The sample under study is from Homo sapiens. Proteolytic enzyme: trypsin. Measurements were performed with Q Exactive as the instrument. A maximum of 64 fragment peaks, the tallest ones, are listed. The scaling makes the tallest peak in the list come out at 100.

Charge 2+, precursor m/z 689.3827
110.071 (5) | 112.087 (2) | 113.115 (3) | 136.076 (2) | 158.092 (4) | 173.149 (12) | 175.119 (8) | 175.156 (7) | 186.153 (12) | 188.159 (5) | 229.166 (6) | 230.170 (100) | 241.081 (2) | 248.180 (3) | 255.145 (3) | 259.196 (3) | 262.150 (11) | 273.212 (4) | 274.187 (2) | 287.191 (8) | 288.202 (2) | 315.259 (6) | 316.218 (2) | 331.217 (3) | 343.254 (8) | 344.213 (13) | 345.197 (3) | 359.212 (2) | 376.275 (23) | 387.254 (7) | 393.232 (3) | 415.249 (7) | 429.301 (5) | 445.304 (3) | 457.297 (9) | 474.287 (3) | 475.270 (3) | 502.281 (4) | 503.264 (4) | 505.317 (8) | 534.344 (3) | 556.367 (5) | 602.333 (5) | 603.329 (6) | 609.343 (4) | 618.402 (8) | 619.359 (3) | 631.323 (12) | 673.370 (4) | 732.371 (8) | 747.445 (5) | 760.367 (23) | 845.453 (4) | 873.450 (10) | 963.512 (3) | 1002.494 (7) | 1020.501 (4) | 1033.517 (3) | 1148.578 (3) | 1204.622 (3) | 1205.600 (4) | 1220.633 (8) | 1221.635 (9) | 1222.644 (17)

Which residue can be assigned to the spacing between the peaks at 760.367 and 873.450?
The two peaks differ by 113.083; this matches leucine or isoleucine (L/I), residue mass 113.084.

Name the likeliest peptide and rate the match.
(+229.16)-GQSEEIQ(+0.98)K(+229.16) 99%

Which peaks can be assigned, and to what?
230.17 → whole tag
376.28 → y1+
760.37 → b5+
631.32 → b4+
873.45 → b6+
732.37 → a5+
505.32 → y2+
287.19 → b1+
618.40 → y3+
1002.49 → b7+
387.25 → a2+
415.25 → b2+
603.33 → a4+
747.45 → y4+
502.28 → b3+
845.45 → a6+
474.29 → a3+
259.20 → a1+
963.51 → y6+

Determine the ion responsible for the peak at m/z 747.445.
The signal at m/z 747.445 is annotated y4+: the last 4 residues (EIQK), charge 1+.

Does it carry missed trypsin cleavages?
It has none.

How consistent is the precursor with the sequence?
Calc. m/z 689.3849, error -3.2 ppm.

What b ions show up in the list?
b1, b2, b3, b4, b5, b6 and b7.